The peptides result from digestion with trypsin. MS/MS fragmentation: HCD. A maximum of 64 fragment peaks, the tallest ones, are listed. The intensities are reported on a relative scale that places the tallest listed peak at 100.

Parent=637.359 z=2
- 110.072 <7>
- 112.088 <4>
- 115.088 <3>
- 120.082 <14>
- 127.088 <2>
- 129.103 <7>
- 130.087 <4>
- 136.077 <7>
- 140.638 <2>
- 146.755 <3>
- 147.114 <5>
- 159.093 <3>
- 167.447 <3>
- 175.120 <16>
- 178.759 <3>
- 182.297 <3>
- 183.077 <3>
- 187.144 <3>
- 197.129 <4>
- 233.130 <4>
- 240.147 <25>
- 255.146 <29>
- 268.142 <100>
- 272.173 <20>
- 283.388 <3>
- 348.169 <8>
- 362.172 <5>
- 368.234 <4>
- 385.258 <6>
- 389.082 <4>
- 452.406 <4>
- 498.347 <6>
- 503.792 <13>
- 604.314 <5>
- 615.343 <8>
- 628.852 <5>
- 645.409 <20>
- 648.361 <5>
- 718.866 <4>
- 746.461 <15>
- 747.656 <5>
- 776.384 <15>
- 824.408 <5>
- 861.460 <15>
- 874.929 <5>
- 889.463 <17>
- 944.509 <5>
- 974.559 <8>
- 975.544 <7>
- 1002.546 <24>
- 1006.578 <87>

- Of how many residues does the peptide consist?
  10 amino acid residues.

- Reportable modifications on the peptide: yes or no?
  Yes, it is modified: cyclisation to pyroglutamate on the N-terminus.

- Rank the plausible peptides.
  1. [-17.0265]-QRPYTFLLPR	0.99

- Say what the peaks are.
  112.088 is imm R-NH3; 120.082 is imm F; 136.077 is imm Y; 175.120 is y_1; 240.147 is a_2; 255.146 is y_2-NH3; 268.142 is b_2; 272.173 is y_2; 348.169 is b_3-NH3; 362.172 is internal PYT; 368.234 is y_3-NH3; 385.258 is y_3; 498.347 is y_4; 503.792 is y_8^2; 628.852 is precursor-NH3^2; 645.409 is y_5; 746.461 is y_6; 776.384 is b_6; 889.463 is b_7; 1002.546 is b_8; 1006.578 is y_8

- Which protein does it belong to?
  WD and tetratricopeptide repeats protein 1 (WDTC1, Q8N5D0), residues 301 to 310.

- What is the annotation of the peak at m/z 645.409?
  What appears at m/z 645.409 is y_5, namely the last 5 residues (FLLPR), charge 1+.

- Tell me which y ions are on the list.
  y1, y2, y3, y4, y5, y6 and y8.